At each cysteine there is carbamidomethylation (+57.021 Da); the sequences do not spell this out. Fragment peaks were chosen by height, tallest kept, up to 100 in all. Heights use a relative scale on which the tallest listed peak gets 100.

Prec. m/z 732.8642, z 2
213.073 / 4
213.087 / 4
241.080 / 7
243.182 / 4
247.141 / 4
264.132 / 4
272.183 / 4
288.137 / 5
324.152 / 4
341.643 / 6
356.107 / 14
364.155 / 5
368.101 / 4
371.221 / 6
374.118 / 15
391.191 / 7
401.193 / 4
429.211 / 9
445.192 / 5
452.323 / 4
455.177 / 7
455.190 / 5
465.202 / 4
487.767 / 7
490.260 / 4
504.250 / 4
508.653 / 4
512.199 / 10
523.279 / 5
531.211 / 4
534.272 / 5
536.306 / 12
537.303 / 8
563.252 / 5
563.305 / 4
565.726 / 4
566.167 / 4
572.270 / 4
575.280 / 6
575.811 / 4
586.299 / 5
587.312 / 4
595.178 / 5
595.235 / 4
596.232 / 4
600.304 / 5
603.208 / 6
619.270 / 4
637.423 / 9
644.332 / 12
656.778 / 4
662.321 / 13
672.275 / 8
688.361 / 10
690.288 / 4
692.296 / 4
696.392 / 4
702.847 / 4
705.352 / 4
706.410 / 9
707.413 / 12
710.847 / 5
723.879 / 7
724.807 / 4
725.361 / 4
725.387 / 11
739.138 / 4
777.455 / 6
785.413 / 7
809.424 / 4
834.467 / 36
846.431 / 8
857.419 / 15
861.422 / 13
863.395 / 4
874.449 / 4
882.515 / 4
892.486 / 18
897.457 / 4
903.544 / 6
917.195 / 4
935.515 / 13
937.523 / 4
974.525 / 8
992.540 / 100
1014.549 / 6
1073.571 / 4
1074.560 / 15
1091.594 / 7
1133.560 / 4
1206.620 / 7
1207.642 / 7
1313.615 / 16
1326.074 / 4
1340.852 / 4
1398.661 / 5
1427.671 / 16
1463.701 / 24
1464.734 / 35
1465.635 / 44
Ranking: {"EEDVGTGAGLFEIK": "99%"}
Modifications: none; Elemental formula: C64H101N15O24; Precursor mass error: -0.4 ppm; Matched intensity: 30%; Cleavages seen: 7 of 13; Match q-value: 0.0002; Neutral mass: 1463.714 Da; Order taken from the database: G7-A8, G9-L10, F11-K14
What each peak is: b2-H2O 241.08, b3-H2O 356.11, b3 374.12, b4-H2O 455.18, y10-H2O(2+) 487.77, b5-H2O 512.20, y4 536.31, y11-H2O(2+) 537.30, y6 706.41, y8 834.47, y9 935.52, y10-H2O 974.53, y10 992.54, y11 1091.59, y12 1206.62

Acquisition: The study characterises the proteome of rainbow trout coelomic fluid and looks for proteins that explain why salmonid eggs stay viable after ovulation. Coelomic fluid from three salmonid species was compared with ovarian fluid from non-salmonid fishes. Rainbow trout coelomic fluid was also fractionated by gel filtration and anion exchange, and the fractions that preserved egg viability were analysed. Peptides were generated by digestion with trypsin. Recorded on timsTOF Pro.